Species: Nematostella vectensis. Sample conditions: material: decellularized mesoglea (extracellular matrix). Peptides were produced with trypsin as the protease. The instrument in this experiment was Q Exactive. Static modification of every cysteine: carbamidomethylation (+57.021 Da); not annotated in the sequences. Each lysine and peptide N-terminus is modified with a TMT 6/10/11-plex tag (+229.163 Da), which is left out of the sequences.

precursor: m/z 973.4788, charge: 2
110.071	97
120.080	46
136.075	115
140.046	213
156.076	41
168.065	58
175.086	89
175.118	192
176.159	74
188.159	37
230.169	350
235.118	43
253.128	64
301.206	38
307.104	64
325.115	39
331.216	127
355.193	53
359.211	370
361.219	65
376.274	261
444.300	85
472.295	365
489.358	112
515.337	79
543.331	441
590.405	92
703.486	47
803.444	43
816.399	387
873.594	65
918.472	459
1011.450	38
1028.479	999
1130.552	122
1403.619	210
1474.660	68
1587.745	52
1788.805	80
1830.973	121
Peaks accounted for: 175.118 is y(1); 816.399 is y(5); 1028.479 is y(7); 1403.619 is y(10); 1474.660 is y(11); 1587.745 is y(12); 359.211 is b(1); 472.295 is b(2); 543.331 is b(3); 803.444 is b(5); 918.472 is b(6); 1130.552 is b(8); 1011.450 is y(7)-NH3; 331.216 is a(1); 444.300 is a(2); 515.337 is a(3); 136.075 is imm. Y; 230.169 is whole tag
Likeliest peptide: ELAPYDPDW(+15.99)YYIR
Certainty: 70%